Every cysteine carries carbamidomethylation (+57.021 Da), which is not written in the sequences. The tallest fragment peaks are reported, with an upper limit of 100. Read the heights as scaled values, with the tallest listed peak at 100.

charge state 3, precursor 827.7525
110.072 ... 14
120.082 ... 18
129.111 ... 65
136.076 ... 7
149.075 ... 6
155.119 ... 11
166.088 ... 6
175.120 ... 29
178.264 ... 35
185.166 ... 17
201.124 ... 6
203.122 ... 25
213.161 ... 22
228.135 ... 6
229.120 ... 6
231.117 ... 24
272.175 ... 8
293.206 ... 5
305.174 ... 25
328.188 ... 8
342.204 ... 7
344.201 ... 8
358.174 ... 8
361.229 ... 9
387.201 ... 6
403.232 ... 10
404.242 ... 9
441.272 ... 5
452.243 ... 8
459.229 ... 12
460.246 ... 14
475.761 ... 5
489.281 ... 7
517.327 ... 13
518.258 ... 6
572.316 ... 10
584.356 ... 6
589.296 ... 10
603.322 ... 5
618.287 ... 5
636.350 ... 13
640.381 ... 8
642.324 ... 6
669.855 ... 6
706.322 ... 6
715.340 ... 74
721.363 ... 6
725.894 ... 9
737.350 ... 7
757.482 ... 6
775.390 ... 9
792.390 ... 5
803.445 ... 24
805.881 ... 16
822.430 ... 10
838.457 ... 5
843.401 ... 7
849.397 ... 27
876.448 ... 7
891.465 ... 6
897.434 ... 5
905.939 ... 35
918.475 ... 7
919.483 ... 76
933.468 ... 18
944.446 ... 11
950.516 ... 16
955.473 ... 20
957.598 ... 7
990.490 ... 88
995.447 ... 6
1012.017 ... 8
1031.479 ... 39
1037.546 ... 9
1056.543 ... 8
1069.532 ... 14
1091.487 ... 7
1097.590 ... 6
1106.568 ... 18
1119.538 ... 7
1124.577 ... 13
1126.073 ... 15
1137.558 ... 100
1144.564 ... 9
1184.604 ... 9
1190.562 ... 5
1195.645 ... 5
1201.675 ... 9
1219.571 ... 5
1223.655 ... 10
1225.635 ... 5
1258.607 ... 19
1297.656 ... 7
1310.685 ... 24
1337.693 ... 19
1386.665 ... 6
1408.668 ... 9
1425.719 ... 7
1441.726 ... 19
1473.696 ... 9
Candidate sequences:
#1 VMIDLVISHSSDQHPWFVQSR, probability 99%
PTMs: none
Molecular formula: C111H169N31O32S
Calculated monoisotopic mass: 2480.2271 Da
Intensity explained: 32%
Cleavages seen: 16 of 20
From protein: Alpha-glucosidase protein (aglA, Q2KCC1)
Neutral mass: 2480.236 Da
Fragment ions:
ion	m/z
y7	919.483
y15^2+	905.939
y1	175.120
y14^2+	849.397
a2	203.122
b2	231.117
y16^2+	955.473
imm. F	120.082
y13^2+	805.881
y19^2+	1126.073
y7^2+	460.246
imm. H	110.072
y18^2+	1069.532
y5	636.350
b4	459.229
y6	822.430
b5	572.316
y9	1184.604
y12	1473.696
y17^2+	1012.017
y8	1056.543
internal DLV	328.188
b3	344.201
b13	1425.719
y12^2+	737.350
b12	1297.656
y4	489.281
internal IDL	342.204
y11	1386.665
internal IDLV	441.272
y15-NH3^2+	897.434

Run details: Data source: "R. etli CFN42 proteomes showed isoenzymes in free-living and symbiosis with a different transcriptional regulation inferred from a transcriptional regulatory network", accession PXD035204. Source species: Rhizobium etli CFN 42. Experimental condition: strain: CFN42; material: bacteroids from root nodules; setting: symbiosis with Phaseolus vulgaris; time: 18 days post-inoculation. The peptides result from digestion with trypsin. Setup: LTQ, HCD.